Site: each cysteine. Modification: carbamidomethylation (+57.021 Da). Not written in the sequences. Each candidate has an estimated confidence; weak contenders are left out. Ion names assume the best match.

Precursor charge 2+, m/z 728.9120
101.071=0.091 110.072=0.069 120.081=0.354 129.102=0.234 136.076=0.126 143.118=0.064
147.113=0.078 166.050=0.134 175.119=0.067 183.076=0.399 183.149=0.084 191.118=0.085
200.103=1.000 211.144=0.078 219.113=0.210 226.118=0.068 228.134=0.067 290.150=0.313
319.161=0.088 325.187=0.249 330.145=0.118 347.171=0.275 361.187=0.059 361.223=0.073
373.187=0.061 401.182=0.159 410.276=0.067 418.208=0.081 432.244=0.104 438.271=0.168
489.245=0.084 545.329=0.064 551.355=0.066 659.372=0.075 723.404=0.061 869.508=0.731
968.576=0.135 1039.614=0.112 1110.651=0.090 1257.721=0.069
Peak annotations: imm Q at 101.071, imm F at 120.081, y1-H2O at 129.102, y1 at 147.113, b2-NH3 at 183.076, int. PL-CO at 183.149, int. FA-CO at 191.118, b2 at 200.103, int. PL at 211.144, int. FA at 219.113, int. LN at 228.134, int. FAA at 290.150, y3 at 319.161, int. PLN at 325.187, b3-NH3 at 330.145, b3 at 347.171, b4-NH3 at 401.182, b4 at 418.208, y4 at 432.244, int. PLNL at 438.271, b5 at 489.245, y5 at 545.329, int. PLNLL at 551.355, y6 at 659.372, y8 at 869.508, y9 at 968.576, y10 at 1039.614, y11 at 1110.651, y12 at 1257.721
Interpretation: AQFAAVPLNLLGDK
ID confidence: 0.99
Modifications: none | Chemical formula: C67H109N17O19 | Theoretical neutral mass: 1455.8086 Da | From protein: Phosphoserine aminotransferase (serC, B6EHR4)

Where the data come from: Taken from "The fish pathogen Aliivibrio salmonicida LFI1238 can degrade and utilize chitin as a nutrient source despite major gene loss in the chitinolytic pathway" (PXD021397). Taxon: Aliivibrio salmonicida LFI1238. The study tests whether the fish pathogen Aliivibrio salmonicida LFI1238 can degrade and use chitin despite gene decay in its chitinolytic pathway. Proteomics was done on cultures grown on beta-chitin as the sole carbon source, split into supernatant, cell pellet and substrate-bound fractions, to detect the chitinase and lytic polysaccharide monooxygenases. Cultures in minimal medium with 1% beta-chitin harvested at mid-exponential phase; supernatant, pellet and chitin-bound fractions; BugBuster lysis, TCA precipitation, short SDS-gel cleanup, in-gel trypsin digestion, C18 ZipTip; label-free LC-MS/MS on Q Exactive. Conditions of this sample: strain: LFI1238; medium: minimal medium with 1% beta-chitin as sole carbon source; time: mid-exponential phase. For digestion, trypsin was used. MS instrument: Q Exactive | fragmentation: HCD.